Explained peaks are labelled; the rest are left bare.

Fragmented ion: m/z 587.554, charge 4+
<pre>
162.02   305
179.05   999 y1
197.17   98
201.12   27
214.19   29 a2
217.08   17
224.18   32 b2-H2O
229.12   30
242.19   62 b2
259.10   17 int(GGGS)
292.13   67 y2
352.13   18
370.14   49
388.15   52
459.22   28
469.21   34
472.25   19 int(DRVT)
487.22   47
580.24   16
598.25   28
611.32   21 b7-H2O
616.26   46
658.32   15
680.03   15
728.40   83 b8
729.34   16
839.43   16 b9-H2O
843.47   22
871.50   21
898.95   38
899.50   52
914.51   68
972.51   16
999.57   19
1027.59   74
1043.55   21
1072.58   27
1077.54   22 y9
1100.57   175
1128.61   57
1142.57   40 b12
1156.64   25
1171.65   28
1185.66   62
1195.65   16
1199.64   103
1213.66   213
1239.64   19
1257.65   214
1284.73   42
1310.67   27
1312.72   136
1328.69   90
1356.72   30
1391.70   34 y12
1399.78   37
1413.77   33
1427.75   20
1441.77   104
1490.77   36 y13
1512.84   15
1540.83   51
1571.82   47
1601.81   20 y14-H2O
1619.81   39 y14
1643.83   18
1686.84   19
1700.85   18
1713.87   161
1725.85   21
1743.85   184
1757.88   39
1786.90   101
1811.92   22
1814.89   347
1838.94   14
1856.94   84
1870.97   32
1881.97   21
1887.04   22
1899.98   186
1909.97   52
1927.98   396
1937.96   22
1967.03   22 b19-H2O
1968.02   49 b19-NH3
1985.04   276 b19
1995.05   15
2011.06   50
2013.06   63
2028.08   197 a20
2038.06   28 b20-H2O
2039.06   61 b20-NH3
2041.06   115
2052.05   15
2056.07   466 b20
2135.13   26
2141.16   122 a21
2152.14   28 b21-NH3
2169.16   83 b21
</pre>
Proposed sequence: KIGGGSEVEVGEKKDRVTDALC(cam)
Chance of being right: 90%
Modified residues: carbamidomethylation on C22 | Chemical formula: C97H167N29O36S | Monoisotopic mass: 2346.1849 Da | Explained intensity: 37% | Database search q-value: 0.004 | Measured neutral mass: 2346.187 Da | Cleavage: one end was not made by the enzyme | Residues the ladder does not order: K1-I2, G3-V8, G11-E12, K14-D19

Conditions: Taxonomy: Caenorhabditis elegans. The sample: strain: syp-4::ha(ie29); gfp::cosa-1(meIs8); genotype: HA-tagged SYP-4, GFP-tagged COSA-1; material: meiotic nuclei from germline; time: young adult (48 hours after L1); medium: peptone-enriched nematode growth medium with E. coli OP50; treatment: bait: anti-HA antibody (SYP-4::HA); extract: anti-HA immunoprecipitation, in-gel digestion. Proteins were cut into peptides with chymotrypsin.